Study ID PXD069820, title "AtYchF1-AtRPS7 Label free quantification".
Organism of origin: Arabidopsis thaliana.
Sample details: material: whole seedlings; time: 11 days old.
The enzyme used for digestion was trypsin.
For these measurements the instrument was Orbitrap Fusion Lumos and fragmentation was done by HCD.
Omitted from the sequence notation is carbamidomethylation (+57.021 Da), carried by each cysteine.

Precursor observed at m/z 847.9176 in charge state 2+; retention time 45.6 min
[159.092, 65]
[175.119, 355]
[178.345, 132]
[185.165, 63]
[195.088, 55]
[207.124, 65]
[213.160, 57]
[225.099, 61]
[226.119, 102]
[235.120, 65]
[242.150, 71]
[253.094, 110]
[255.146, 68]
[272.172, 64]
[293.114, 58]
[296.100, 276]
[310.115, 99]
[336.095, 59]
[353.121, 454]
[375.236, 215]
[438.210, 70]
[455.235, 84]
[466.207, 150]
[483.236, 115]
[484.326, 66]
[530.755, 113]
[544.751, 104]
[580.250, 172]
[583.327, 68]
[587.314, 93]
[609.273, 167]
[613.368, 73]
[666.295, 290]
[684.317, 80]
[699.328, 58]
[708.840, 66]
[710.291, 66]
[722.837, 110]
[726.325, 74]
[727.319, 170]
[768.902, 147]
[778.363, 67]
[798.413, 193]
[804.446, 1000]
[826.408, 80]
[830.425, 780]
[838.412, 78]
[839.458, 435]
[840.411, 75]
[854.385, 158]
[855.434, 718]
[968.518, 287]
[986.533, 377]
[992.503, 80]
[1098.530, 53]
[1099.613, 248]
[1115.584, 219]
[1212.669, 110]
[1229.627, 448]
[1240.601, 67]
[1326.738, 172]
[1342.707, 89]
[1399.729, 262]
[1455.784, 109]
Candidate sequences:
- [Carbamyl]-DHGINFIGPNPDSIR	0.90
Molecular formula: C73H111N23O24
Error: +2.0 ppm
Explained intensity: 42%
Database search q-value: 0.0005
Observed mass: 1693.821 Da
Fragment ions:
  855.434 y8
  353.121 b3
  1229.627 y11
  175.119 y1
  968.518 y9
  296.100 b2
  1399.729 y13
  1115.584 y10
  375.236 y3
  798.413 y7
  580.250 b5
  727.319 b6
  466.207 b4
  768.902 y14^2+
  587.314 y5
  1342.707 y12
  838.412 y8-17
  840.411 b7
  438.210 a4
  710.291 b6-17
  195.088 int HG